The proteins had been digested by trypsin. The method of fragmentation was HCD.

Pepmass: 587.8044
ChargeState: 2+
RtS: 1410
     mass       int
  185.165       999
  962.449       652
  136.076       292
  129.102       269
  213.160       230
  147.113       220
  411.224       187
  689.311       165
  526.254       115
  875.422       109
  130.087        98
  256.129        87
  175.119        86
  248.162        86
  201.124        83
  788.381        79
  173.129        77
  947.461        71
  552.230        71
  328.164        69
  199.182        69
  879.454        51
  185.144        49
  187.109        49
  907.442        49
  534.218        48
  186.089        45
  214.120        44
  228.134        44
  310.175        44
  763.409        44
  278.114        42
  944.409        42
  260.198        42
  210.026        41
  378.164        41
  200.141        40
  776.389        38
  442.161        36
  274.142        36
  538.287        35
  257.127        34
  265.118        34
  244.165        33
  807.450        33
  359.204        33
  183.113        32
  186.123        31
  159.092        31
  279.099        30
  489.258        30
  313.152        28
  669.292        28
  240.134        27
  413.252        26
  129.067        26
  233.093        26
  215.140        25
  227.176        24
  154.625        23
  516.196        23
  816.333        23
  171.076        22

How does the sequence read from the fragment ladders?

Precursor neutral mass is 1173.594 Da (m/z 587.8044, charge state 2+).

y ladder (C-terminus first), start = water + proton (19.018):
y1 147.113: +128.095 = K
y2 248.162: +101.049 = T
y3 411.224: +163.062 = Y
y4 526.254: +115.030 = D
y5 689.311: +163.057 = Y
y6 788.381: +99.070 = V
y7 875.422: +87.041 = S
y8 962.449: +87.027 = S
Delta (MH+ - last y): 212.15 = a gap that fits L/I + V (order open)

What the steps support is <gap 212.15>SSVYDYTK; they leave the rest open.

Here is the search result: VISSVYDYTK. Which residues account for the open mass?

- VI: calculated 212.152, observed 212.15
The peptide's calculated mass is 1173.592 Da.

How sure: almost certain
Peak annotations: [(147.113, "y1"), (248.162, "y2"), (411.224, "y3"), (526.254, "y4"), (689.311, "y5"), (788.381, "y6"), (875.422, "y7"), (962.449, "y8"), (213.160, "b2"), (129.102, "y1-H2O"), (130.087, "y1-NH3"), (185.165, "a2"), (173.129, "IS-CO internal"), (183.113, "IS-H2O internal"), (187.109, "SV internal"), (201.124, "IS internal"), (256.129, "SSV-H2O internal"), (265.118, "YT internal"), (274.142, "SSV internal"), (279.099, "YD internal"), (378.164, "VYD internal"), (442.161, "YDY internal"), (136.076, "immonium Y")]